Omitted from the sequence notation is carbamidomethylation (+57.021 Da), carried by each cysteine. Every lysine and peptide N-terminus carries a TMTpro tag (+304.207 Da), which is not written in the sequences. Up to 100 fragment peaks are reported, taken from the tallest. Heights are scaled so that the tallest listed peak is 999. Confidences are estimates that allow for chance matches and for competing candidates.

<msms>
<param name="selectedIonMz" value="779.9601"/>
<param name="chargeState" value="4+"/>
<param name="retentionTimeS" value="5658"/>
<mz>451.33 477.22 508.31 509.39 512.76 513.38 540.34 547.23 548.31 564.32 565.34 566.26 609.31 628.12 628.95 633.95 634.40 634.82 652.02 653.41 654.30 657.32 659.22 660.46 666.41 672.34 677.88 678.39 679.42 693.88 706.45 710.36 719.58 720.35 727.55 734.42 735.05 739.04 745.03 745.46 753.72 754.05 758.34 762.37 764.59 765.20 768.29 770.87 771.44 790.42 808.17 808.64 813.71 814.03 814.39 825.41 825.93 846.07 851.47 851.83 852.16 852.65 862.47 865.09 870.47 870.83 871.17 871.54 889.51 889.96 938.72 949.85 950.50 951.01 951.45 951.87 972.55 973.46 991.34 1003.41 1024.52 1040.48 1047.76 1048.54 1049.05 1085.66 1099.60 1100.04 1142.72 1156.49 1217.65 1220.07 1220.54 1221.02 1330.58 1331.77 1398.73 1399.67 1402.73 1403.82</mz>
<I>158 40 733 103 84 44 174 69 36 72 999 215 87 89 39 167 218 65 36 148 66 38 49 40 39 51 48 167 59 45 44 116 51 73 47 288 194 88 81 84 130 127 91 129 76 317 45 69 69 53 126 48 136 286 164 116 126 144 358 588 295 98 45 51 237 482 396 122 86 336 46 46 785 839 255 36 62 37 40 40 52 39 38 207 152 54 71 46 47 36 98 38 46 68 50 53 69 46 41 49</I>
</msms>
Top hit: LIMQYASENIKPVTLELGGK
Estimated confidence: very high
Could also be: none found
Formula: C123[13C]21H241N27[15N]6O39S | Precursor error: -0.8 ppm | Intensity explained: 31% | Bond coverage: 8 of 19 | Neutral mass: 3115.811 Da | Order not shown by the fragments: L1-A6, S7-I10, P12-V13, T14-E16
Identified fragments: y1 451.33, y2 508.31, y2+i 509.39, y3 565.34, y3+i 566.26, y9^2 609.31, a3 634.40, y4 678.39, y4+i 679.42, b10^2 734.42, y10^2 825.93, b11^2 951.01, b6 1024.52, b13^2 1048.54, y9 1217.65

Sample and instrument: The biological source of the sample is Streptomyces formicae. Sample details: material: whole-cell biomass; medium: SFM agar; time: 5 days growth. The digestion used trypsin. For these measurements the instrument was Orbitrap Eclipse and fragmentation was done by CID. Low-resolution MS/MS; allow 0.5 m/z on fragment masses.